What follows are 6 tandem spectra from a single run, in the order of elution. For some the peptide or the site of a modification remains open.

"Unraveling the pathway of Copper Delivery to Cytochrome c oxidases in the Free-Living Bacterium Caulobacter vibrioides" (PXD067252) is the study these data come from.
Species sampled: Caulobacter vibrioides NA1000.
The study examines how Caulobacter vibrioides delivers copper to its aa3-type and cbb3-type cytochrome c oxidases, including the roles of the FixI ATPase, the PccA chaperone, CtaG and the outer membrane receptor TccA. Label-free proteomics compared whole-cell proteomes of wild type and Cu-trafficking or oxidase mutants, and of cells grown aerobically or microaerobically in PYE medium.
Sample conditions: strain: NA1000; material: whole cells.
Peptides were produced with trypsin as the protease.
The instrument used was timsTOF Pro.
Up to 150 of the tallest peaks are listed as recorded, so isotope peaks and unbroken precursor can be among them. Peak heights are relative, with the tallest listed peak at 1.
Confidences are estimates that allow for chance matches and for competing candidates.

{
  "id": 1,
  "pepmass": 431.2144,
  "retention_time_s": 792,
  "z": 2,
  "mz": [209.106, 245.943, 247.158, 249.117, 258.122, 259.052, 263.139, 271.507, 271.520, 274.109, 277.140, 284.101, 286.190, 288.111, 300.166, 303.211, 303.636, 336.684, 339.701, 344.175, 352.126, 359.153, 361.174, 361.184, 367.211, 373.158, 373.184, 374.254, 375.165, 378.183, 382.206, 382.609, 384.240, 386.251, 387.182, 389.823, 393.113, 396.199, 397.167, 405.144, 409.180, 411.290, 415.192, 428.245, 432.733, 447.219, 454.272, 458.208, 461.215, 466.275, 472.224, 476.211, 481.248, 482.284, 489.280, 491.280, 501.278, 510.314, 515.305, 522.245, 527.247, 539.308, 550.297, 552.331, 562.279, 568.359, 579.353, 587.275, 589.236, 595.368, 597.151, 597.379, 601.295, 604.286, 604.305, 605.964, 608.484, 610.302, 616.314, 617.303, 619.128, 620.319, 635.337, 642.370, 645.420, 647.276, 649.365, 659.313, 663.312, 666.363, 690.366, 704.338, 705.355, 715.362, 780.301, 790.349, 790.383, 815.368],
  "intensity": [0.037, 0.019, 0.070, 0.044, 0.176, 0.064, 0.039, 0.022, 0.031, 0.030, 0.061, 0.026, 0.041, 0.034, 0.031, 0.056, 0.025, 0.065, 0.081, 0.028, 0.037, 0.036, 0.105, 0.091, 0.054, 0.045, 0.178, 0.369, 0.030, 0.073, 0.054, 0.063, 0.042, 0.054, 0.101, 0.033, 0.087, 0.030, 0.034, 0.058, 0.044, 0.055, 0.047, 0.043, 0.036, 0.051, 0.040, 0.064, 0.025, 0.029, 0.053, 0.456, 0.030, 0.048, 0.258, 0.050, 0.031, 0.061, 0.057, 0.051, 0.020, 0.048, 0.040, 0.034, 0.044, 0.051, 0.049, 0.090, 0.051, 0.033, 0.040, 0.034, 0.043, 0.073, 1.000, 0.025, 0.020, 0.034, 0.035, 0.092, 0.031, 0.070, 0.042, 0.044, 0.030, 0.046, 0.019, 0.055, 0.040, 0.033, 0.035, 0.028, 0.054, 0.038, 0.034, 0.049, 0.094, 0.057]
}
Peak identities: 258.122 = b2, 286.190 = y2-NH3, 303.211 = y2, 374.254 = y3, 387.182 = y6-NH3++, 489.280 = y4, 587.275 = y5-NH3, 604.305 = y5, 790.383 = y6
Best match: AWDDARK
Reliability: very strong, 98%
Species: Caulobacter vibrioides
Measured neutral mass: 860.414 Da

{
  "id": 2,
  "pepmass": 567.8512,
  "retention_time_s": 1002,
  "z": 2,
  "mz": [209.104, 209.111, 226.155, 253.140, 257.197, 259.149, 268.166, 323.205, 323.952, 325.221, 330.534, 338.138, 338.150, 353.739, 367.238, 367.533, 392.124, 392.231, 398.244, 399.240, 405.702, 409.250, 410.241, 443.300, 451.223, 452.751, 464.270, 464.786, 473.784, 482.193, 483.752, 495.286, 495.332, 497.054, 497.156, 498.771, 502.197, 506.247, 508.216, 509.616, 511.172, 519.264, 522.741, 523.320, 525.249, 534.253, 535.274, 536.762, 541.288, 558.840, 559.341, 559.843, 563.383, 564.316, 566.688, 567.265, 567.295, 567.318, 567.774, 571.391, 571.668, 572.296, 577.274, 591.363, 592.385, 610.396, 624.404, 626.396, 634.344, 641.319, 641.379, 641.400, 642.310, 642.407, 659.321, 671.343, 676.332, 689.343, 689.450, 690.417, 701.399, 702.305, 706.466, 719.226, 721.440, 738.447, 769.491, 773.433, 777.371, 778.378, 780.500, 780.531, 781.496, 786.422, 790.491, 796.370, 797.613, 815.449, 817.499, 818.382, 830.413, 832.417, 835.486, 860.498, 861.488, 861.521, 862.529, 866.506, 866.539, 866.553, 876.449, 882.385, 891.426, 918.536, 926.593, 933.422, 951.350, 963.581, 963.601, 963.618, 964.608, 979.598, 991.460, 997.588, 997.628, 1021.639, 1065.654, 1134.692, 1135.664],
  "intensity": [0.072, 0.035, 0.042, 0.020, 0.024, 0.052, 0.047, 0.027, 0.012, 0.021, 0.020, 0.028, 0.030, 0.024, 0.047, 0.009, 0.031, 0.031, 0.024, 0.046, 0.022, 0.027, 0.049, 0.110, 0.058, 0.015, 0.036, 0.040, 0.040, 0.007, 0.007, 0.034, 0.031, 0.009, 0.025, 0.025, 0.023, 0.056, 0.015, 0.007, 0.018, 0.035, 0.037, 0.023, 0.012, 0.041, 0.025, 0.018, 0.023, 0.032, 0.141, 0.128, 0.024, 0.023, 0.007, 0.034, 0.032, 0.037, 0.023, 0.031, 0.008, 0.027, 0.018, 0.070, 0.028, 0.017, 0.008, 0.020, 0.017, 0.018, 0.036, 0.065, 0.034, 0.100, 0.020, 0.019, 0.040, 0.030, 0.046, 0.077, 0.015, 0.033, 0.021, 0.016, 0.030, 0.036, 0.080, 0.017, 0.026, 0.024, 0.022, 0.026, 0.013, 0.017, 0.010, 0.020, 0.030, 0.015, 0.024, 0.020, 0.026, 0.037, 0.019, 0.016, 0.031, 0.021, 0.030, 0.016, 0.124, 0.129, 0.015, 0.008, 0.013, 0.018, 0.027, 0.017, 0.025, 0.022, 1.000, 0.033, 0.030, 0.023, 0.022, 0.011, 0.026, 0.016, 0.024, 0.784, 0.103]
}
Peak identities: 209.104 = b2, 257.197 = y2-H2O, 338.150 = b3, 443.300 = y4, 451.223 = b4, 558.840 = p-H2O++, 559.341 = p-NH3++, 559.843 = p-NH3++ M+1, 564.316 = b5, 571.391 = y5, 780.531 = y7-NH3, 860.498 = b8, 926.593 = y8, 997.628 = y9, 1134.692 = p
Best match: HAELLKPAKK
Reliability: strong, 90%
Species: Caulobacter vibrioides
Measured neutral mass: 1133.688 Da

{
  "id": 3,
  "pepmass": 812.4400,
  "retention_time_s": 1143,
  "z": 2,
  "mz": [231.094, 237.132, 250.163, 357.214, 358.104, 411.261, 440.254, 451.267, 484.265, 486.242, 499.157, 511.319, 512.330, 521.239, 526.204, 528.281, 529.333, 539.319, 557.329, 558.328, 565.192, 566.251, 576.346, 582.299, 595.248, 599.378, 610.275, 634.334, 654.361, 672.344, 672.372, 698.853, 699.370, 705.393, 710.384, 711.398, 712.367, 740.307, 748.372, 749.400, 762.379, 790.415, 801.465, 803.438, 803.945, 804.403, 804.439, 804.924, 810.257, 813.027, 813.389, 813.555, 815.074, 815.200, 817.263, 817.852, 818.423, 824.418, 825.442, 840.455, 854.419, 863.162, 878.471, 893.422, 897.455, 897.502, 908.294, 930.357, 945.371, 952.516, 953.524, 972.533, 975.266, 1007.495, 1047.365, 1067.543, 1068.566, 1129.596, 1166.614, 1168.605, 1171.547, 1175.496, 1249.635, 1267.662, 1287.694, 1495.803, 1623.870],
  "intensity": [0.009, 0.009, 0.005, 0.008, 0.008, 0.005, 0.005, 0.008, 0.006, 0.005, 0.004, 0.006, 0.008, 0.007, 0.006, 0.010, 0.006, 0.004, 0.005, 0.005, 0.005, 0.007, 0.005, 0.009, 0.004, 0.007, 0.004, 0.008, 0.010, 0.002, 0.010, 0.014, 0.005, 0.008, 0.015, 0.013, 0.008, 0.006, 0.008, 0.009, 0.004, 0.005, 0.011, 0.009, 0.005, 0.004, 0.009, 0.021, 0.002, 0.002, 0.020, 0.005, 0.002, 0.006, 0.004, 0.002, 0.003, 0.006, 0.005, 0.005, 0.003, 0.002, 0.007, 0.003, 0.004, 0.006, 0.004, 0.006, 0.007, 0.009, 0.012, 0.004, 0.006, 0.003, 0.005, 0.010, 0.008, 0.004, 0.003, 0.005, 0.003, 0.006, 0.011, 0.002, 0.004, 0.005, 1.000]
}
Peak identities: 357.214 = b3, 440.254 = b4-H2O, 451.267 = y3, 528.281 = b10-NH3++, 529.333 = a5, 539.319 = b5-H2O, 557.329 = b5, 634.334 = y11++, 672.344 = b6, 698.853 = y12++, 710.384 = y6, 803.438 = p-H2O++, 803.945 = p-H2O++ M+1, 824.418 = y7, 897.455 = b8-NH3, 952.516 = y8, 953.524 = b9-H2O, 1067.543 = y9, 1166.614 = y10, 1249.635 = y11-H2O, 1267.662 = y11, 1495.803 = y13, 1623.870 = p
Best match: KVETVDKNGTTLYR
Reliability: weak, 60%
Measured neutral mass: 1622.865 Da

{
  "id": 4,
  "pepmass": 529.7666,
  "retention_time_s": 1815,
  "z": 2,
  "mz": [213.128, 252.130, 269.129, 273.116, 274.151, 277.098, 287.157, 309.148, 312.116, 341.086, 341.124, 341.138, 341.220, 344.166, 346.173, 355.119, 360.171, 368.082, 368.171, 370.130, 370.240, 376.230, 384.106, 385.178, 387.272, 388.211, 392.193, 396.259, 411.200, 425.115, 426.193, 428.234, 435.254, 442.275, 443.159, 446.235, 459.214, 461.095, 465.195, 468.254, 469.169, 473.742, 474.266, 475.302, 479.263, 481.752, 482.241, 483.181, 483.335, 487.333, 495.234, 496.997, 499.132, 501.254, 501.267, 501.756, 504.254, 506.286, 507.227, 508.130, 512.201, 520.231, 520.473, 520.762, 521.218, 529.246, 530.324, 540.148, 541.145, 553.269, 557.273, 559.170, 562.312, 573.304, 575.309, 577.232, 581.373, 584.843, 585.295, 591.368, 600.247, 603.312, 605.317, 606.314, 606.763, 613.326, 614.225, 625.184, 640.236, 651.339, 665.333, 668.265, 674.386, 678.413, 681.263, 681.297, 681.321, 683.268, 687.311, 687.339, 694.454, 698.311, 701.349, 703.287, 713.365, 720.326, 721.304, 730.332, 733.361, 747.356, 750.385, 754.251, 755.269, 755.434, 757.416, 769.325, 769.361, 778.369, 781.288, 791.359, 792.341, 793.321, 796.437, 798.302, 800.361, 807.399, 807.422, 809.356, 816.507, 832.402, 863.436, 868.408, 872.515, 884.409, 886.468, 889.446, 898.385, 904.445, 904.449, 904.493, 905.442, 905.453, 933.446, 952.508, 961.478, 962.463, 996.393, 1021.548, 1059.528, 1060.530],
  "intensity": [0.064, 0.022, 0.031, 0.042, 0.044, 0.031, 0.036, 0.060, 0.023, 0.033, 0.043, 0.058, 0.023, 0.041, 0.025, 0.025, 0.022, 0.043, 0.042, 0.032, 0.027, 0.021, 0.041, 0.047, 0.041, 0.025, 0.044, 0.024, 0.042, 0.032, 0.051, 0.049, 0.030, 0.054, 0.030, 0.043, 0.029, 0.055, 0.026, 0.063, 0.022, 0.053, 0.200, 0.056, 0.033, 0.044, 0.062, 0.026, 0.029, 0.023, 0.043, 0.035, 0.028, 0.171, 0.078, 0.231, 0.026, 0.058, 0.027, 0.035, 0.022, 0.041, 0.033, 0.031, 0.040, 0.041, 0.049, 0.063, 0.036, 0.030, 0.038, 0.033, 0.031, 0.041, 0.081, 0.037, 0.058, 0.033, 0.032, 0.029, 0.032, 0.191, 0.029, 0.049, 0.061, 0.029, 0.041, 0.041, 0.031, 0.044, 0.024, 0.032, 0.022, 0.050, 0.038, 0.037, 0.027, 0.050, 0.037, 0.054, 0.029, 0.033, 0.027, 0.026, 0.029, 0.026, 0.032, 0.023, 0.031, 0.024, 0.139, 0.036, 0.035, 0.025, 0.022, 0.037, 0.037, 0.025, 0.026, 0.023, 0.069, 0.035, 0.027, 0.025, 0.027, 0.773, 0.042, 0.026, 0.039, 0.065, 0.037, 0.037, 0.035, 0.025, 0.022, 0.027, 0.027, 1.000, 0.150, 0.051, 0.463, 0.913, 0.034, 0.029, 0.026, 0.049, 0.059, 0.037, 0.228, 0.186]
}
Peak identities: 252.130 = b3, 474.266 = y4, 501.254 = y9++, 520.762 = p-H2O++, 585.295 = y5-H2O, 603.312 = y5, 733.361 = y6-NH3, 750.385 = y6, 807.399 = y7, 884.409 = b9, 904.449 = y8
Best match: GPPGFEGLER
Reliability: very strong, 99%
Species: Caulobacter vibrioides
Measured neutral mass: 1057.519 Da

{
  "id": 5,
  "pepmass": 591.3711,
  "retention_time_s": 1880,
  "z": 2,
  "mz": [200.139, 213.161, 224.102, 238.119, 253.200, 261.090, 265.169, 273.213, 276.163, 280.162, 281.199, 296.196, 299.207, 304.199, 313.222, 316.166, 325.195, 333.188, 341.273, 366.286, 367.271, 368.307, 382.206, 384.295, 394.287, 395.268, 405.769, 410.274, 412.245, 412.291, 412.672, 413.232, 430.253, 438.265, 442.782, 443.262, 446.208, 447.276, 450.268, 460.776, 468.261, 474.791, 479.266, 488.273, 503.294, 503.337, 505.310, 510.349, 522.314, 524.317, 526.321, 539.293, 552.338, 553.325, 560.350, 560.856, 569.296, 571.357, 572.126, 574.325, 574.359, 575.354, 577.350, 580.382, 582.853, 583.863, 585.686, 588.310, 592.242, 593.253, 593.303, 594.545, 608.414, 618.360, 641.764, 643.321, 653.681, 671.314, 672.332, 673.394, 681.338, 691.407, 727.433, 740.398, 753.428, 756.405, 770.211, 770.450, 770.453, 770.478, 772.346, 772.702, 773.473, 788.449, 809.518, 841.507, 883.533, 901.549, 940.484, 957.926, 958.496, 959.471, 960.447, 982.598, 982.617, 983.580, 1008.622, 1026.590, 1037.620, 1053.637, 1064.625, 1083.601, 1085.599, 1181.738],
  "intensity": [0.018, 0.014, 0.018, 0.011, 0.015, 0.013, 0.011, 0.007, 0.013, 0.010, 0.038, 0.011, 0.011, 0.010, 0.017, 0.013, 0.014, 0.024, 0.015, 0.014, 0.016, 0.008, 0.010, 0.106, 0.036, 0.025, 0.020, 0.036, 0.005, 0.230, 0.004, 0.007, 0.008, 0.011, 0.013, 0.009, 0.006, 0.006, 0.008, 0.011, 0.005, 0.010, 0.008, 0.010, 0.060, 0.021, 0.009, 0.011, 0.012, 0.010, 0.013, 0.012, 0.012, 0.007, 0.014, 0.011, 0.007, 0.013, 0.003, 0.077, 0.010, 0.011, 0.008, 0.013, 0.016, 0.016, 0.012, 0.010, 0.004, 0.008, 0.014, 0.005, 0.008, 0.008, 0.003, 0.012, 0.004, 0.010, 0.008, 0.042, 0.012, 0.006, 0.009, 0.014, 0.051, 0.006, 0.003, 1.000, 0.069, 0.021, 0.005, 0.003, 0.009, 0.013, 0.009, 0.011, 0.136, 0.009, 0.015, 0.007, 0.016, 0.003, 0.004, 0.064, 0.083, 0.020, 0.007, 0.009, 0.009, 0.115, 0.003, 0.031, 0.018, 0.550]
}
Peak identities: 200.139 = b2, 276.163 = y2, 281.199 = b3-H2O, 296.196 = b6-NH3++, 299.207 = b3, 316.166 = y3-NH3, 333.188 = y3, 384.295 = a4, 394.287 = b4-H2O, 395.268 = b4-NH3, 412.291 = b4, 503.294 = y5, 574.325 = y6, 582.853 = p-NH3++, 608.414 = b6, 673.394 = y7, 753.428 = y8-NH3, 770.453 = y8, 883.533 = y9, 982.598 = y10, 1053.637 = y11, 1181.738 = p
Best match: KAVLPVAGLGTR
Reliability: very strong, 99%
Species: Caulobacter vibrioides
Measured neutral mass: 1180.728 Da

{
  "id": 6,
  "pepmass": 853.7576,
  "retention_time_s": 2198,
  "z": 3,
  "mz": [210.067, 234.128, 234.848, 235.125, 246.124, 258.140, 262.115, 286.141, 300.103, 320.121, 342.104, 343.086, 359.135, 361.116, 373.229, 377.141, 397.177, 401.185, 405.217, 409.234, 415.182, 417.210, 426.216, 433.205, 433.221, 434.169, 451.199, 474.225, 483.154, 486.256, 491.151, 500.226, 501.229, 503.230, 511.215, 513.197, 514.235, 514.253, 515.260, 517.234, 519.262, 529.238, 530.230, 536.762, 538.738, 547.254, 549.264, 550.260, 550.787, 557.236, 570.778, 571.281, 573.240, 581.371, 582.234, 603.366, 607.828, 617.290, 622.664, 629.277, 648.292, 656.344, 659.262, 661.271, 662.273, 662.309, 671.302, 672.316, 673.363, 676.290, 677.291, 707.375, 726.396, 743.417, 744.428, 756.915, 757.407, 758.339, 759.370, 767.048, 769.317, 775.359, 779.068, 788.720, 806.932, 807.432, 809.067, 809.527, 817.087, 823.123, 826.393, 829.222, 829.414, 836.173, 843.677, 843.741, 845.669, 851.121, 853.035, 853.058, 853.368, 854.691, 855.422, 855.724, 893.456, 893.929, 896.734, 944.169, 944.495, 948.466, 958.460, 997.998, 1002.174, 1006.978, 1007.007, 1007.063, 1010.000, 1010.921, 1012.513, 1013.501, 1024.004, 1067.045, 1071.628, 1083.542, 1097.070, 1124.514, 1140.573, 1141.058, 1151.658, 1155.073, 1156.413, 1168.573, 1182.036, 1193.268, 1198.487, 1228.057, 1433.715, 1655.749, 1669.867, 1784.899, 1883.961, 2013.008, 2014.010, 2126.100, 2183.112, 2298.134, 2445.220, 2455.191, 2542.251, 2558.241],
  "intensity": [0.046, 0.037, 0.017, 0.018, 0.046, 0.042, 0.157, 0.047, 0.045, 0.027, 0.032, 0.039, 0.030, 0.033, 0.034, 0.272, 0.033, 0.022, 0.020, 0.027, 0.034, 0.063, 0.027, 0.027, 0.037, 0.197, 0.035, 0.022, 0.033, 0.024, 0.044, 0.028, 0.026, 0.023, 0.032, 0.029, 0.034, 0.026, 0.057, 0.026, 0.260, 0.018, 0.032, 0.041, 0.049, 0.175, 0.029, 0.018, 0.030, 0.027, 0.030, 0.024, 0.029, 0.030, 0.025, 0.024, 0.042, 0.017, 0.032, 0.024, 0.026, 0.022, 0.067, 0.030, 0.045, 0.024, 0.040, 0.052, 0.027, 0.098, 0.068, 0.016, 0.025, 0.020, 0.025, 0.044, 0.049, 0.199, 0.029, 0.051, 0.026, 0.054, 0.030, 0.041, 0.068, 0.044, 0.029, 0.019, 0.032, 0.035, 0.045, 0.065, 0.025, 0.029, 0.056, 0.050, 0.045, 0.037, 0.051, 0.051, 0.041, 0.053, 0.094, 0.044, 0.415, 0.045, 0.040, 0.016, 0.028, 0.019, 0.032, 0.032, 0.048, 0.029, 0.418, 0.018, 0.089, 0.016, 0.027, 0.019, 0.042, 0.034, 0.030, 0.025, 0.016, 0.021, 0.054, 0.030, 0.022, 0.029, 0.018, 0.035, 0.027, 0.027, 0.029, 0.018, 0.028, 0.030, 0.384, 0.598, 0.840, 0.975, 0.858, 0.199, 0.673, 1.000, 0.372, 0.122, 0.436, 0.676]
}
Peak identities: 234.128 = a2, 262.115 = b2, 286.141 = internal-DGL, 320.121 = internal-FDG, 359.135 = b3-H2O, 377.141 = b3, 415.182 = internal-DGLE, 433.205 = internal-FDGL, 434.169 = b4, 529.238 = b5-H2O, 530.230 = b5-NH3, 547.254 = b5, 550.787 = y9++, 659.262 = b6-NH3, 676.290 = b6, 677.291 = b6 M+1, 726.396 = y6-NH3, 743.417 = y6, 758.339 = b7-NH3, 775.359 = b7, 806.932 = y14++, 807.432 = y14++ M+1, 997.998 = y18-H2O++, 1007.007 = y18++, 1083.542 = y9-NH3, 1140.573 = y21-H2O++, 1141.058 = y21-NH3++, 1669.867 = y15, 1784.899 = y16, 1883.961 = y17, 2013.008 = y18, 2014.010 = y18 M+1, 2126.100 = y19, 2183.112 = y20, 2298.134 = y21, 2445.220 = y22
Best match: NFDGLEVDGTVAQINQDGQLNRR
Reliability: strong, 90%
Species: Caulobacter vibrioides
Measured neutral mass: 2558.251 Da